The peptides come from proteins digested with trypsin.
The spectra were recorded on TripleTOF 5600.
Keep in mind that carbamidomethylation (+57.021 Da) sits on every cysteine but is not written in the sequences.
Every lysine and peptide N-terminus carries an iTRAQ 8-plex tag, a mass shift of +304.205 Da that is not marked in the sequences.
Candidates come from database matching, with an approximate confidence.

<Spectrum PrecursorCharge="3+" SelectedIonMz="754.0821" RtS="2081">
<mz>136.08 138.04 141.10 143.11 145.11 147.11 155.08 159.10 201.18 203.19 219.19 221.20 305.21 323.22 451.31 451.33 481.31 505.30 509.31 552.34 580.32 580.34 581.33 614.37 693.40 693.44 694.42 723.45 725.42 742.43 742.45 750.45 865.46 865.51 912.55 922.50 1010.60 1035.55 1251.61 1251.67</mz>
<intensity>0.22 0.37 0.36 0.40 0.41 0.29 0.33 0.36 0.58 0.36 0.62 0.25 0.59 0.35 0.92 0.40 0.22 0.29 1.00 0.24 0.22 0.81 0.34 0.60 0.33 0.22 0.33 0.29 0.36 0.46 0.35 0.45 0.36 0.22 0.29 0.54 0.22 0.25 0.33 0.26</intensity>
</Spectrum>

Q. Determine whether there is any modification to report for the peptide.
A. Modified: yes (deamidation on N6).

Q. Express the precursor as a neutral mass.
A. 2259.224 Da = 3 × (m/z − 1.00728).

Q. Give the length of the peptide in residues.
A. Number of residues: 16.

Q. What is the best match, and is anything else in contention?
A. GFAIGN[Deamidated]GLTDPGIQYK
Certainty: 95%
Other candidates: -

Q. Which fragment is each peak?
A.
136.08,Y immonium
155.08,int PG
305.21,intact tag
451.31,y1+
481.31,a2+
505.30,y6++
509.31,b2+
552.34,a3+
580.34,b3+
693.44,b4+
725.42,y3-NH3+
742.45,y3+
750.45,b5+
865.46,b6+
912.55,y5+
922.50,b7+
1251.67,b10+